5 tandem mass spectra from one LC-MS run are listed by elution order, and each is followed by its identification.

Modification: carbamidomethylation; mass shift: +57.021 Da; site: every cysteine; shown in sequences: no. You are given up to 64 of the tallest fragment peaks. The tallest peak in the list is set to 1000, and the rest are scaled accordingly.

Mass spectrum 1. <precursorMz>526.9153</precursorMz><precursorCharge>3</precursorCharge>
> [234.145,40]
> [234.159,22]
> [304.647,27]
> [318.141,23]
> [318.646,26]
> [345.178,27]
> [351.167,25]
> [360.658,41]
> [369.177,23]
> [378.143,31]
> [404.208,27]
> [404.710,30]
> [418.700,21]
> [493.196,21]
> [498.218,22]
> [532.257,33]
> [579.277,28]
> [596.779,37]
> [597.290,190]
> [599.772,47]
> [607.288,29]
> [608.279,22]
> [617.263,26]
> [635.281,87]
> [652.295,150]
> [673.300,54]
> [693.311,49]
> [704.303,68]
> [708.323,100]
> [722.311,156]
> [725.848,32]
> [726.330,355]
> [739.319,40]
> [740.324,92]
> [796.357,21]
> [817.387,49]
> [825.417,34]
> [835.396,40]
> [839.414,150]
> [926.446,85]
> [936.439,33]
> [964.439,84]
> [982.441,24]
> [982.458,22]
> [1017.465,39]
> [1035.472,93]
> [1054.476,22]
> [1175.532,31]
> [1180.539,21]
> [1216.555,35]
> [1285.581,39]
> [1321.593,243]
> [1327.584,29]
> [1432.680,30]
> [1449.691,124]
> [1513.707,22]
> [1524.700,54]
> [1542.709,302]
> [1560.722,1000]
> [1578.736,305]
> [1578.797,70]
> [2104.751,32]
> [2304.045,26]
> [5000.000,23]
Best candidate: EKEEHSIEAYESK
Est. probability: 0.99
Other contenders: none
Theoretical neutral mass: 1577.7209 Da
Measured neutral mass: 1577.724 Da
Order taken from the database: A9-Y10, S12-K13
Peak annotations: 234.145 is y2, 597.290 is y5, 726.330 is y6, 839.414 is y7, 926.446 is y8, 532.257 is y9^2+, 596.779 is y10^2+, 1321.593 is y11, 1449.691 is y12, 740.324 is b6, 982.441 is b8, 1216.555 is b10, 673.300 is b11^2+, 345.178 is y3-18, 579.277 is y5-18, 708.323 is y6-18, 1175.532 is y10-17, 652.295 is y11-18^2+, 369.177 is b3-18, 498.218 is b4-18, 635.281 is b5-18, 318.141 is b5-18^2+, 722.311 is b6-18, 835.396 is b7-18, 964.439 is b8-18, 1035.472 is b9-18, 599.772 is b10-18^2+, 1327.584 is b11-18, 1578.736 is parent, 493.196 is EAYE internal

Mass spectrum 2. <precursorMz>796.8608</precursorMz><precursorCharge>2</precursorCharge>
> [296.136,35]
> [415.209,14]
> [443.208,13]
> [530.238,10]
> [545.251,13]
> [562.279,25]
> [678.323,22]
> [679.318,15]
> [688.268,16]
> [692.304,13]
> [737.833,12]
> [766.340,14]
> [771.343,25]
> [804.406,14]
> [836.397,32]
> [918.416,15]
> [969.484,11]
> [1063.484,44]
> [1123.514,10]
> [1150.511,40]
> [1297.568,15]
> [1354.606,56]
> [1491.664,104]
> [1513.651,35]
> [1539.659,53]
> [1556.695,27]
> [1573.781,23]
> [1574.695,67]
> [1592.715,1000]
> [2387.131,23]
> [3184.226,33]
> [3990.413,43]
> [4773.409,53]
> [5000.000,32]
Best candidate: THGFSGSDLENLCR
Est. probability: 0.99
Other contenders: none
Theoretical neutral mass: 1591.7049 Da
Measured neutral mass: 1591.707 Da
Order taken from the database: G6-D8, L9-E10, N11-R14
Peak annotations: 562.279 is y4, 804.406 is y6, 1063.484 is y9, 1150.511 is y10, 1297.568 is y11, 1354.606 is y12, 1491.664 is y13, 296.136 is b3, 443.208 is b4, 530.238 is b5, 545.251 is y4-17, 737.833 is y13-17^2+, 415.209 is a4, 1592.715 is parent

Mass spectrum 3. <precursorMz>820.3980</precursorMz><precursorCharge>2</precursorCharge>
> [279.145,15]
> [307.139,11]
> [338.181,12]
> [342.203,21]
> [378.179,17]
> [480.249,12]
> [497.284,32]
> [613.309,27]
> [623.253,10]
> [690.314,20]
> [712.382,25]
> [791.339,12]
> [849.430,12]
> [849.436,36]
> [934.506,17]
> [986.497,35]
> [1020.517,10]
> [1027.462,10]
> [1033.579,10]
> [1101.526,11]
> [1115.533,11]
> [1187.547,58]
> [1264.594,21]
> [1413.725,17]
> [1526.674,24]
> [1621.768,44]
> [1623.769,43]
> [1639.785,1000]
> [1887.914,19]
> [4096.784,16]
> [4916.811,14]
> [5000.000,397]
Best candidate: LFDYDHHVFQYR
Est. probability: 0.90
Other contenders: none
Theoretical neutral mass: 1638.7579 Da
Measured neutral mass: 1638.781 Da
Order taken from the database: F9-Q10, Y11-R12
Peak annotations: 338.181 is y2, 613.309 is y4, 712.382 is y5, 849.436 is y6, 986.497 is y7, 1101.526 is y8, 1264.594 is y9, 690.314 is y10^2+, 1526.674 is y11, 791.339 is b6, 1027.462 is b8

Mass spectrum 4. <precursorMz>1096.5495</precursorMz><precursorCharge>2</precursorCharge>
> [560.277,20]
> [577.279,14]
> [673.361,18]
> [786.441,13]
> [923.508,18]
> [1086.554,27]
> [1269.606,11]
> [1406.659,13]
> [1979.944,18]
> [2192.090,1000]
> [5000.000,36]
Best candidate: VLSEMLIHYNQTTVTDAEK
Est. probability: 0.90
Other contenders: none
Theoretical neutral mass: 2191.0831 Da
Measured neutral mass: 2191.084 Da
Order taken from the database: V1-L2, S3-M5, N10-K19
Peak annotations: 1269.606 is y11, 1406.659 is y12, 1979.944 is y17, 560.277 is b5, 673.361 is b6, 786.441 is b7, 923.508 is b8, 1086.554 is b9, 2192.090 is parent

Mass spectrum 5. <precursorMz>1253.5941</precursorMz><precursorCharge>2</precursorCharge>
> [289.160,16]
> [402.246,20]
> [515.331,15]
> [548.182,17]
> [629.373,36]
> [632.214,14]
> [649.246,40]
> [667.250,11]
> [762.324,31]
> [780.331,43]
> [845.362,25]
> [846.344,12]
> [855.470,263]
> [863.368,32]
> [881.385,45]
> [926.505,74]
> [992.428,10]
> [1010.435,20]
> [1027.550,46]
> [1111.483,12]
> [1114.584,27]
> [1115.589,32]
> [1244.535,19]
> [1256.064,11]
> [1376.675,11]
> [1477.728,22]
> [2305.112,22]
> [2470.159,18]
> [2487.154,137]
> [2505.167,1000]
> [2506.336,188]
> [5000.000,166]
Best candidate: SNCFGTLTFTDFSTAPENLLDR
Est. probability: 0.90
Other contenders: none
Theoretical neutral mass: 2505.1482 Da
Measured neutral mass: 2505.174 Da
Order taken from the database: S1-N2, C3-T6, F9-D11, S13-R22
Peak annotations: 1115.589 is y10, 2305.112 is y20, 667.250 is b6, 780.331 is b7, 881.385 is b8, 1244.535 is b11, 548.182 is b5-18, 649.246 is b6-18, 762.324 is b7-18, 863.368 is b8-18, 1010.435 is b9-18, 1111.483 is b10-18

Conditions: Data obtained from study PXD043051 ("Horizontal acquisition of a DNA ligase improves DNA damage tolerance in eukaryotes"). The sample material stems from Adineta vaga. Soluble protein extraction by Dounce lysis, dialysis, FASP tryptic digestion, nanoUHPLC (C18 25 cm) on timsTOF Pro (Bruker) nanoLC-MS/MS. Sample conditions: material: whole animal soluble protein extract. Protease for the digest: trypsin. The instrument was timsTOF Pro.